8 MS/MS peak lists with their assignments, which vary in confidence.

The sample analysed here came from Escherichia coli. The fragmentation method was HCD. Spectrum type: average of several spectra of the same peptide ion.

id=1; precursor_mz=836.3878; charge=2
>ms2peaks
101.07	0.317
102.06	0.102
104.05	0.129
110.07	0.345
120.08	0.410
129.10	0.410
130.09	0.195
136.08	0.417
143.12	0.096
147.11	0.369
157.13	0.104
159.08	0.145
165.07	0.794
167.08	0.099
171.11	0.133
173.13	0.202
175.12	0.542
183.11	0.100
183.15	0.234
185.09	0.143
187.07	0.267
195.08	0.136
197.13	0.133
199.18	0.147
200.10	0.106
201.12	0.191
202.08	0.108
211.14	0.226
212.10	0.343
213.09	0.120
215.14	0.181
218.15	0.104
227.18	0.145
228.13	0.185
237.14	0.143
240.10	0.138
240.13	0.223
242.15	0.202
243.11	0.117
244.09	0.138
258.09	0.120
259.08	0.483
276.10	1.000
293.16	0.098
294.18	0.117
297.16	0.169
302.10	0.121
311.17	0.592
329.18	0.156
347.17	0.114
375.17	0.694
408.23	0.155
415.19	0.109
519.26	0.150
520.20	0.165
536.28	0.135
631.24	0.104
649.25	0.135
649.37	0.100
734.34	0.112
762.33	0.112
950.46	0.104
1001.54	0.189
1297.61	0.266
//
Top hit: M[+15.9949]QVPSYGDELQNFK - high
Elemental formula: C73H110N18O25S | Protein: Cell division protein ZipA (zipA, P77173) | Organism: Escherichia coli
Fragment ions: 147.11: y1; 294.18: y2; 408.23: y3; 536.28: y4; 649.37: y5; 950.46: y8; 1297.61: y11; 276.10: b2; 375.17: b3; 129.10: y1-H2O; 130.09: y1-NH3; 519.26: y4-NH3; 212.10: b2-CH4SO; 258.09: b2-H2O; 259.08: b2-NH3; 311.17: b3-CH4SO; 347.17: a3; 302.10: int GDE; 415.19: int GDEL; 520.20: int PSYGD; 649.25: int PSYGDE; 101.07: imm(Q); 102.06: imm(E); 104.05: imm(M); 120.08: imm(F); 136.08: imm(Y)

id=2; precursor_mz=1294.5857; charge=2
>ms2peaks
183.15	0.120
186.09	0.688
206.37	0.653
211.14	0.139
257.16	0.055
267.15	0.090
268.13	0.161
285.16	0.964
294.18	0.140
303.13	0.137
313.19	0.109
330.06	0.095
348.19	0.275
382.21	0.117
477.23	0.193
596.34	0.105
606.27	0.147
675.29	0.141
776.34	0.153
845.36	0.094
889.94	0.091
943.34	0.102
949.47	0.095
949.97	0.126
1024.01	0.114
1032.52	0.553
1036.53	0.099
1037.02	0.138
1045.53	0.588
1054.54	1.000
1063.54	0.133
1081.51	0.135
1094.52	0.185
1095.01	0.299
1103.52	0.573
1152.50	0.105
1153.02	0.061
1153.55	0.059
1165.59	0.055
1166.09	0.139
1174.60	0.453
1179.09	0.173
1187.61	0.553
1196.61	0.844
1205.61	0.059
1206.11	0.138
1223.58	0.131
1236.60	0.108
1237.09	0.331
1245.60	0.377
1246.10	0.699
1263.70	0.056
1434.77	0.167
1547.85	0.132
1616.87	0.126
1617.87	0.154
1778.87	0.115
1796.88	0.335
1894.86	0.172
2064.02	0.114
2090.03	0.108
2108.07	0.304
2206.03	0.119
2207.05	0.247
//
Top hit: NAVPITPTLNREQLS[+79.9663]TS[+79.9663]EENSK - fairly high; or NAVPITPTLNREQLS[+79.9663]T[+79.9663]SEENSK - very low
Elemental formula: C101H172N30O45P2
Fragment ions, taking the likeliest candidate: 348.19: y3; 477.23: y4; 606.27: y5; 1152.50: y19++; 186.09: b2; 285.16: b3; 382.21: b4; 596.34: b6; 1434.77: b13; 1547.85: b14; 675.29: y6-H3PO4; 776.34: y7-H3PO4; 943.34: y8-H3PO4; 1894.86: y16-H3PO4; 2206.03: y19-H3PO4; 1103.52: y19-H3PO4++; 267.15: b3-H2O; 268.13: b3-NH3; 1616.87: b15-H3PO4; 257.16: a3; 1245.60: prec-H3PO4++; 1153.02: y19++ M+1; 1246.10: prec-H3PO4++ M+1; 1617.87: b15-H3PO4 M+1; 2207.05: y19-H3PO4 M+1

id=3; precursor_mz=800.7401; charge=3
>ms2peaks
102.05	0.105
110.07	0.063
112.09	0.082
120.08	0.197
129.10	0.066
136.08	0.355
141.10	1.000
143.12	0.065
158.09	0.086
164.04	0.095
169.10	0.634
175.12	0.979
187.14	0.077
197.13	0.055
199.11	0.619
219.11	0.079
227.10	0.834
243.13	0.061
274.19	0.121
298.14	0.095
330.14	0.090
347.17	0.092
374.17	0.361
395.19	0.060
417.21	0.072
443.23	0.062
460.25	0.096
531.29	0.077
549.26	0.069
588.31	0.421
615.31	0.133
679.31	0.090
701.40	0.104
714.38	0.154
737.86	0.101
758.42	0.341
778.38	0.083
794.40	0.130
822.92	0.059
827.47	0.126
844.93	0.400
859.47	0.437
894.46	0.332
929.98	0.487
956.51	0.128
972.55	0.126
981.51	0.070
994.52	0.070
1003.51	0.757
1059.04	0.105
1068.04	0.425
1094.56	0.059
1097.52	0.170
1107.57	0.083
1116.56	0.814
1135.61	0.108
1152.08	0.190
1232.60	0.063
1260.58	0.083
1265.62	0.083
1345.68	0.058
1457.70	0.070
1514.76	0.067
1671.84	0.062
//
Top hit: PAPEFAVTLSTEYLTGLGALGDR with a sodium ion in place of a proton (+21.982 Da); the site is not settled - high
Protein: Chemotaxis protein CheW (cheW, P0A964) | Organism: Escherichia coli
Fragment ions: 175.12: y1; 347.17: y3; 460.25: y4; 531.29: y5; 588.31: y6; 701.40: y7; 758.42: y8; 859.47: y9; 972.55: y10; 1135.61: y11; 737.86: y14++; 794.40: y15++; 844.93: y16++; 894.46: y17++; 929.98: y18++; 1003.51: y19++; 1068.04: y20++; 1116.56: y21++; 1152.08: y22++; 169.10: b2; 395.19: b4; 158.09: y1-NH3; 330.14: y3-NH3; 443.23: y4-NH3; 1457.70: y14-NH3; 994.52: y19-H2O++; 1059.04: y20-H2O++; 1107.57: y21-H2O++; 141.10: a2; 199.11: int PE-CO; 219.11: int FA; 227.10: int PE; 298.14: int APE; 374.17: int PEF; 102.05: imm(E); 112.09: imm(R-NH3); 120.08: imm(F); 136.08: imm(Y)

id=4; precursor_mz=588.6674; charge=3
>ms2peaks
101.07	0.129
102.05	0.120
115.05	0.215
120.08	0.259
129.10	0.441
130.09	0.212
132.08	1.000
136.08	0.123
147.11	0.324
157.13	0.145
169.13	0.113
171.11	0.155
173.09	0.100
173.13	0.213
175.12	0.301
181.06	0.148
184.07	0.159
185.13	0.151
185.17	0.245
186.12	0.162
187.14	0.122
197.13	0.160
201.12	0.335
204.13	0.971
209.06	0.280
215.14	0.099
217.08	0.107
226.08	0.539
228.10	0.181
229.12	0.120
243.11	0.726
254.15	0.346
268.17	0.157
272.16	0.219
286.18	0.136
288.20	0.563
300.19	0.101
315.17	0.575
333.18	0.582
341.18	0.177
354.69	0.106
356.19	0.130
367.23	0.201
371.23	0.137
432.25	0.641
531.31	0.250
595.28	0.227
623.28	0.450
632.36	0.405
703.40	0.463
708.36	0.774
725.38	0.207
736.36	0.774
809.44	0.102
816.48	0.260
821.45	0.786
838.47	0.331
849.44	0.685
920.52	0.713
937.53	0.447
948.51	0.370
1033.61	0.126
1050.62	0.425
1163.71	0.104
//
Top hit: NQLGSTIIVLATVVEGK and a sodium ion in place of a proton (+21.982 Da), position not fixed by the fragments - high
Protein: Alanine--tRNA ligase (alaS, P00957) | Organism: Escherichia coli
Fragment ions: 147.11: y1; 204.13: y2; 725.38: y7; 838.47: y8; 937.53: y9; 1050.62: y10; 1163.71: y11; 243.11: b2; 356.19: b3; 129.10: y1-H2O; 130.09: y1-NH3; 186.12: y2-H2O; 226.08: b2-NH3; 254.15: int ATV-H2O; 268.17: int LAT-H2O; 272.16: int ATV; 286.18: int LAT; 300.19: int TVV; 371.23: int ATVV; 101.07: imm(Q)

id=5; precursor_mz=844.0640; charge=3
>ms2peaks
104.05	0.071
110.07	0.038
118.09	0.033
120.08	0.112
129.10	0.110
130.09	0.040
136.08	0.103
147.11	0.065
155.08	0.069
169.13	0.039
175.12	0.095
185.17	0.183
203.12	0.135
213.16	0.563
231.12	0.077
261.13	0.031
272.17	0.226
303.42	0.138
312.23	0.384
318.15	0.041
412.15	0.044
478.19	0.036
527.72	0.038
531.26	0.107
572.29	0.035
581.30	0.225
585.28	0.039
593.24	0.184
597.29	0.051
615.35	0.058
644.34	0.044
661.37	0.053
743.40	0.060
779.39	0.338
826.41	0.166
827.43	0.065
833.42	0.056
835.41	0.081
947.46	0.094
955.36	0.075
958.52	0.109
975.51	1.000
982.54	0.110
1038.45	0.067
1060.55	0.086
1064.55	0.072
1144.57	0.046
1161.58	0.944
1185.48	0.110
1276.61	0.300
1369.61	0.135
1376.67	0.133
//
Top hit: MVFERDMEM[+15.9949]LAPGYTQTLEPR - medium; or MVFERDM[+15.9949]EMLAPGYTQTLEPR - very low
Protein: LPS-assembly protein LptD (lptD, P31554) | Organism: Escherichia coli
Fragment ions, taking the likeliest candidate: 175.12: y1; 272.17: y2; 615.35: y5; 743.40: y6; 1064.55: y9; 1161.58: y10; 581.30: y10++; 231.12: b2; 1038.45: b8; 1185.48: b9; 593.24: b9++; 1369.61: b11; 827.43: y7-NH3; 1144.57: y10-NH3; 572.29: y10-H2O++; 203.12: a2; 318.15: int PGY; 104.05: imm(M); 120.08: imm(F); 136.08: imm(Y)

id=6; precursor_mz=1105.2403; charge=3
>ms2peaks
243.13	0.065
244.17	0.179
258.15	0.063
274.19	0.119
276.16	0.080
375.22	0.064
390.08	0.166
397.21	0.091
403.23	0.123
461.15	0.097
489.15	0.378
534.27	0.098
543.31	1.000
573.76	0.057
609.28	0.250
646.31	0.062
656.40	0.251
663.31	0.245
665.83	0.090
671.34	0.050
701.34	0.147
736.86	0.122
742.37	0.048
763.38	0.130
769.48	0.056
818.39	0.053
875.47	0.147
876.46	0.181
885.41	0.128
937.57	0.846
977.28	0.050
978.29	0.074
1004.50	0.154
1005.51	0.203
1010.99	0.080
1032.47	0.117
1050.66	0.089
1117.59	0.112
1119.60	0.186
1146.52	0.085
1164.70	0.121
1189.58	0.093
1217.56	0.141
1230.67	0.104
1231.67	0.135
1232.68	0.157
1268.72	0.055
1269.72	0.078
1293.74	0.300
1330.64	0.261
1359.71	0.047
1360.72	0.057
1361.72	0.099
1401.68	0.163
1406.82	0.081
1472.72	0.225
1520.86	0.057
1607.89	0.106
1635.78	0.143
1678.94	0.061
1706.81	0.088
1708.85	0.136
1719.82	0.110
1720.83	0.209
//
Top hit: N[+0.9840]GDQREALFNAIAAYASNIENLPALLPAVEK - high
Elemental formula: C147H233N39O48 | Protein: Flavohemoprotein (hmp, P24232) | Organism: Escherichia coli
Fragment ions: 276.16: y2; 375.22: y3; 543.31: y5; 656.40: y6; 769.48: y7; 937.57: y9; 1050.66: y10; 1164.70: y11; 1293.74: y12; 1406.82: y13; 1520.86: y14; 1607.89: y15; 1678.94: y16; 885.41: b8; 1032.47: b9; 1146.52: b10; 573.76: b10++; 1217.56: b11; 609.28: b11++; 1330.64: b12; 665.83: b12++; 1401.68: b13; 701.34: b13++; 1472.72: b14; 736.86: b14++; 1635.78: b15; 818.39: b15++; 1706.81: b16; 1010.99: b19++; 258.15: y2-H2O; 1189.58: a11; 243.13: int IE; 397.21: int PAVE

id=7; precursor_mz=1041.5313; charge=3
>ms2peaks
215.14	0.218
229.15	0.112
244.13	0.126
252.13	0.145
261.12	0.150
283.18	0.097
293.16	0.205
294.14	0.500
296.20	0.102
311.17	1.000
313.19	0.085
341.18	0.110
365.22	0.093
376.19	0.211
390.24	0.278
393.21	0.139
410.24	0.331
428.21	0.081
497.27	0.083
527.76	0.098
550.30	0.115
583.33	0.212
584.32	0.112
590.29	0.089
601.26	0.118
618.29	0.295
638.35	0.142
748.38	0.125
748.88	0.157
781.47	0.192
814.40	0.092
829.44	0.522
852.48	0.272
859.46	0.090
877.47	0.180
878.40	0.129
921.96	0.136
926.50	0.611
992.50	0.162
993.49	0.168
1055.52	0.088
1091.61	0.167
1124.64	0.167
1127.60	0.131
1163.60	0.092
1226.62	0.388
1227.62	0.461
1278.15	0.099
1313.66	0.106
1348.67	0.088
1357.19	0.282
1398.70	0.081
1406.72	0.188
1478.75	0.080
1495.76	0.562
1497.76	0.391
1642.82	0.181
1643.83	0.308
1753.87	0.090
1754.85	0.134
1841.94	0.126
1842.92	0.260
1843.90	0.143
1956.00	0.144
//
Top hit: NPVVSAETAN[+0.9840]ALLAQFPTAPHYPQVDGSVK - fairly high
Elemental formula: C140H216N36O45
Fragment ions: 390.24: y4; 829.44: y8; 992.50: y9; 1226.62: y11; 1398.70: y13; 1495.76: y14; 748.38: y14++; 1642.82: y15; 1841.94: y17; 1127.60: y21++; 1278.15: y24++; 1313.66: y25++; 1357.19: y26++; 1406.72: y27++; 311.17: b3; 410.24: b4; 497.27: b5; 1055.52: b11; 229.15: y2-NH3; 244.13: y5-H2O++; 1478.75: y14-NH3; 1753.87: y16-NH3; 1348.67: y26-NH3++; 293.16: b3-H2O; 294.14: b3-NH3; 393.21: b4-NH3; 550.30: b6-H2O; 283.18: a3; 261.12: int YP; 296.20: int PVV; 313.19: int LAQ; 748.88: y14++ M+1; 993.49: y9 M+1; 1227.62: y11 M+1; 1643.83: y15 M+1; 1754.85: y16-NH3 M+1; 1842.92: y17 M+1; 1843.90: y17 M+2

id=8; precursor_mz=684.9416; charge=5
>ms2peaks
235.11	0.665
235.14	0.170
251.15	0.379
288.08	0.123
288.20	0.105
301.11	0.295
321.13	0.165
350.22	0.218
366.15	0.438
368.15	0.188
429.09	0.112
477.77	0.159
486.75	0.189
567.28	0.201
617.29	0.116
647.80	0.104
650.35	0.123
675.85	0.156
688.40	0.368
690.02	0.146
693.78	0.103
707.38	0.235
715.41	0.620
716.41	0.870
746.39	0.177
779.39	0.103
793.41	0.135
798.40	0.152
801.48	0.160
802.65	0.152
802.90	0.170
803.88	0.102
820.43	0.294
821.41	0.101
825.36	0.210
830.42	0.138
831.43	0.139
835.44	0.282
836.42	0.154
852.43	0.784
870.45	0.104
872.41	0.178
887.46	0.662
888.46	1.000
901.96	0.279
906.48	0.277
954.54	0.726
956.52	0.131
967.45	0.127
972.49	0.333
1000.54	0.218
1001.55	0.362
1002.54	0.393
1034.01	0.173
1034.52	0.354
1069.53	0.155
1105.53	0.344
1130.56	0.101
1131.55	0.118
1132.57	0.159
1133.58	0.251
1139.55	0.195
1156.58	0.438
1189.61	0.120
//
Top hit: NVGDDLN[+0.9840]EGKPTLPLLHAMHHGTPEQAQMIR - low; or N[+0.9840]VGDDLNEGKPTLPLLHAMHHGTPEQAQMIR - low
Protein: Octaprenyl diphosphate synthase (ispB, P0AD57) | Organism: Escherichia coli
Fragment ions, taking the likeliest candidate: 288.20: y2; 746.39: y6; 972.49: y8; 486.75: y8++; 1130.56: y10; 803.88: y14++; 872.41: y15++; 1034.01: y18++; 1189.61: y21++; 793.41: y21+++; 1132.57: y20-NH3++; 830.42: b16-H2O++; 1034.52: y18++ M+1; 1131.55: y10 M+1